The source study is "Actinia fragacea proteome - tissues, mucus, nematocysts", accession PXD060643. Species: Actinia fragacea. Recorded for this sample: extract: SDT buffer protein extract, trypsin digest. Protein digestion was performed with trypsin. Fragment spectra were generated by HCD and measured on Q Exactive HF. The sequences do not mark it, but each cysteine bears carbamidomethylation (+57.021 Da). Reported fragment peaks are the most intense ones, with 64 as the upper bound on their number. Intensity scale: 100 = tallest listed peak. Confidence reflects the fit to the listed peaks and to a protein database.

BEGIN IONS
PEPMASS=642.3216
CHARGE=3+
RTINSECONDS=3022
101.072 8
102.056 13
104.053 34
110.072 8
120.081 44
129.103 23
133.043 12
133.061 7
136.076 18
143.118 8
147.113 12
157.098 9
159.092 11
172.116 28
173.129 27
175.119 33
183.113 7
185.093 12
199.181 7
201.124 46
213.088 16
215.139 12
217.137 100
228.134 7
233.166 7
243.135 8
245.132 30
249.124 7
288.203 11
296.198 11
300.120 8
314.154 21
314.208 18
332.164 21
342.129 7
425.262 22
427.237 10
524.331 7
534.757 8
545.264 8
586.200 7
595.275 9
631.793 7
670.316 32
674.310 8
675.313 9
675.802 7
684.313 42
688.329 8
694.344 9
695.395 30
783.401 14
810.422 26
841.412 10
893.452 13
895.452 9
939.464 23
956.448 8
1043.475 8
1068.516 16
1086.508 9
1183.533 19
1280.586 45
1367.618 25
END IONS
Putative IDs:
- MLSLISPDEEDGNVHIR (prob. 0.99)
Theoretical neutral mass: 1923.9360 Da | Bond coverage: 13 of 16 | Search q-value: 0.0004 | Precursor neutral mass: 1923.943 Da
Annotated peaks: E immonium = 102.056 | M immonium = 104.053 | H immonium = 110.072 | internal SP-CO = 157.098 | internal LS-CO = 173.129 | y1 = 175.119 | internal LS-H2O = 183.113 | internal SP = 185.093 | internal LS = 201.124 | internal PD = 213.088 | a2 = 217.137 | b2 = 245.132 | y2 = 288.203 | internal LSL-H2O = 296.198 | internal SPD = 300.120 | b3-H2O = 314.154 | internal LSL = 314.208 | b3 = 332.164 | internal PDE = 342.129 | y3 = 425.262 | b4-H2O = 427.237 | y4 = 524.331 | y9^2+ = 534.757 | internal PDEED = 586.200 | y11-H2O^2+ = 631.793 | y12-H2O^2+ = 675.313 | y12-NH3^2+ = 675.802 | y12^2+ = 684.313 | y6 = 695.395 | y7 = 810.422 | y8 = 939.464 | y9 = 1068.516 | y10 = 1183.533 | y11 = 1280.586 | y12 = 1367.618